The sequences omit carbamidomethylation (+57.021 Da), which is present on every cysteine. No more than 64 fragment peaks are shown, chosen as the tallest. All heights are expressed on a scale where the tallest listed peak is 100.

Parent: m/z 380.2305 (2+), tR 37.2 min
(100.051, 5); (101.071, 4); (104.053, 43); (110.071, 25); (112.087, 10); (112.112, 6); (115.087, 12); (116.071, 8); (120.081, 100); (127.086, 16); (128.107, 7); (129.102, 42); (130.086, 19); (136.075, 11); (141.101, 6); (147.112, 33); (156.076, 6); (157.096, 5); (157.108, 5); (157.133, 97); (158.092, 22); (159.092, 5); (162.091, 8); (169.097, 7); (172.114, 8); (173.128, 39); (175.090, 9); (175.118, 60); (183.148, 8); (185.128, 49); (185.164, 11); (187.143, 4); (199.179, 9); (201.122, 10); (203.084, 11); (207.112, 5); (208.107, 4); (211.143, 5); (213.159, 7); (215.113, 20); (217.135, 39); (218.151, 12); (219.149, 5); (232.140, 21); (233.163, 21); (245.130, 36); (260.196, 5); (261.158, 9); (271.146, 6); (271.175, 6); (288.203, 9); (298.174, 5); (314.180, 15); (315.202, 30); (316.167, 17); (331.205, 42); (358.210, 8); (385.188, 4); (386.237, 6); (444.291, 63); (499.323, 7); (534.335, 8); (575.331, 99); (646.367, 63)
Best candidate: LAMLVGR
Assignment confidence: 0.99
Runners-up: none found
Modifications: none; Elemental formula: C33H62N10O8S; Monoisotopic mass: 758.4473 Da; Matched intensity: 61%; Bond coverage: 6 of 6; Protein's organism: Homo sapiens
Assignments: {"175.118": "y1", "232.140": "y2", "331.205": "y3", "444.291": "y4", "575.331": "y5", "646.367": "y6", "185.128": "b2", "316.167": "b3", "157.108": "y1-18", "158.092": "y1-17", "215.113": "y2-17", "314.180": "y3-17", "157.133": "a2", "129.102": "internal VG-28", "157.096": "internal VG", "175.090": "internal AM-28", "185.164": "internal LV-28", "203.084": "internal AM", "213.159": "internal LV", "217.135": "internal ML-28", "245.130": "internal ML", "104.053": "immonium M", "112.087": "immonium R-17"}

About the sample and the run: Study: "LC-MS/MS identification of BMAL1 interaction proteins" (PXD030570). The sample comes from Homo sapiens. The sample was digested using trypsin. MS/MS on Q Exactive, fragmentation by HCD.